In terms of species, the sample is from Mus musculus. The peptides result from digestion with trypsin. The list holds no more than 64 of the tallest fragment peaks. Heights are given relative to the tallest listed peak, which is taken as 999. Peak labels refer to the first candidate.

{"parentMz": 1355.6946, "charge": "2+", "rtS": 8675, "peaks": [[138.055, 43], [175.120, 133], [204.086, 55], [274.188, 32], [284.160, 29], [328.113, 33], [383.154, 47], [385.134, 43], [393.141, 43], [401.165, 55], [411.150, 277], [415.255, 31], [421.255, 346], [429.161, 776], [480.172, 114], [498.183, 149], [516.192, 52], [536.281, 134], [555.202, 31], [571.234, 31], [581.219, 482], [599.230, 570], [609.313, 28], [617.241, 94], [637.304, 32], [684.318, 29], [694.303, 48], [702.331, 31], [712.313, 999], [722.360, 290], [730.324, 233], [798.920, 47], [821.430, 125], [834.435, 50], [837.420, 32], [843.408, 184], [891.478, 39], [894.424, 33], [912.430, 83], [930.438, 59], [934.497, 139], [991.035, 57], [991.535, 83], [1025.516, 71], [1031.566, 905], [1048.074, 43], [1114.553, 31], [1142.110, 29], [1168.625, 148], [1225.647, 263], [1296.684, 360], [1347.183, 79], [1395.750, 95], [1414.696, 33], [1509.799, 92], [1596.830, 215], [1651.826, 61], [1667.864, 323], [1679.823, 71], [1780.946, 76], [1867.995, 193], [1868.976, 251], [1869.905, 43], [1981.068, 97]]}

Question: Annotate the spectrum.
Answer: 712.313 [b7-H2O]; 1031.566 [y8]; 429.161 [b4]; 599.230 [b6-H2O]; 1296.684 [y11]; 421.255 [y3]; 1667.864 [y15]; 722.360 [y5]; 411.150 [b4-H2O]; 1225.647 [y10]; 730.324 [b7]; 1596.830 [y14]; 1867.995 [y17]; 843.408 [b8]; 498.183 [b5-H2O]; 1168.625 [y9]; 536.281 [y4]; 175.120 [y1]; 821.430 [y6]; 1981.068 [y18]; 1395.750 [y12]; 617.241 [b6]; 1509.799 [y13]; 991.535 [y18^2+ iso1]; 912.430 [b9-H2O]; 1347.183 [precursor-NH3^2+]; 1780.946 [y16]; 1025.516 [b10-H2O]; 1679.823 [b17]; 1651.826 [a17]; 930.438 [b9]; 991.035 [y18^2+]; 401.165 [a4]; 516.192 [b5]; 834.435 [y15^2+]; 798.920 [y14^2+]; 328.113 [b3]; 1414.696 [b14]; 274.188 [y2]; 415.255 [internal-STII]; 702.331 [a7]; 1114.553 [b11]

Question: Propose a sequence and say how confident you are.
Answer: {"[Gln->pyro-Glu]-QDTTSTIISIASNVAGHPLVWDFVR": "near certain, 99%"}

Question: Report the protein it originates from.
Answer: Aminopeptidase N (Anpep, P97449), residues 856 to 880.